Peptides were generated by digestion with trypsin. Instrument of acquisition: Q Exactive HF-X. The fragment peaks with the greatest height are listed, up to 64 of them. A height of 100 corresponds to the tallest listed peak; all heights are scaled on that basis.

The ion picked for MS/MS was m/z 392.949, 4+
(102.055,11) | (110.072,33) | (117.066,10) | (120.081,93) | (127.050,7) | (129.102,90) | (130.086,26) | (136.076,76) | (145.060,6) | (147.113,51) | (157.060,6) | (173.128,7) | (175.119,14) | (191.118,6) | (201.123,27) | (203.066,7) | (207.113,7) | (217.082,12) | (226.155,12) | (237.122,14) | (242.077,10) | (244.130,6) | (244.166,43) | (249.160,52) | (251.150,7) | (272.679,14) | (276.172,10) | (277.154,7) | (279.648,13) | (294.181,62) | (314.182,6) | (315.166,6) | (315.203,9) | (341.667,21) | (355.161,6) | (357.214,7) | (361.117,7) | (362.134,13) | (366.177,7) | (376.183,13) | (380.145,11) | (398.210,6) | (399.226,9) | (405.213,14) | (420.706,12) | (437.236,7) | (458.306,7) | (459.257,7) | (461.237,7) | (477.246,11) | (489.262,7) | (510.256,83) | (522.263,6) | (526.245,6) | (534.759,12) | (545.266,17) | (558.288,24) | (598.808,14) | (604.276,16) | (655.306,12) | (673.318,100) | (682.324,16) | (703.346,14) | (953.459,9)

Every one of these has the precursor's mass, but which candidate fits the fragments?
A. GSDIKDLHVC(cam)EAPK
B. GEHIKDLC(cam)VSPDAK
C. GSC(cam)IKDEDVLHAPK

A (GSDIKDLHVC(cam)EAPK). Matched fragment ions of the b and y series: 11 for A, 2 for B and 4 for C.

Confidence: very high, 99%
Annotated peaks:
* 147.11 = y1 +K
* 244.17 = y2 +P
* 315.20 = y3 +A
* 604.28 = y5 +C(cam)E
* 703.35 = y6 +V
* 420.71 = y7^2 +H
* 477.25 = y8^2 +L
* 534.76 = y9^2 +D
* 598.81 = y10^2 +K
* 437.24 = y11^3 +I
* 145.06 = b2 +GS
* 129.10 = y1-18
* 130.09 = y1-17
* 226.16 = y2-18
* 526.25 = y9-17^2
* 127.05 = b2-18
* 242.08 = b3-18
* 355.16 = b4-18
* 117.07 = a2
* 357.21 = int DIK
* 361.12 = int C(cam)EA
* 366.18 = int DLH
* 102.06 = E immonium
* 110.07 = H immonium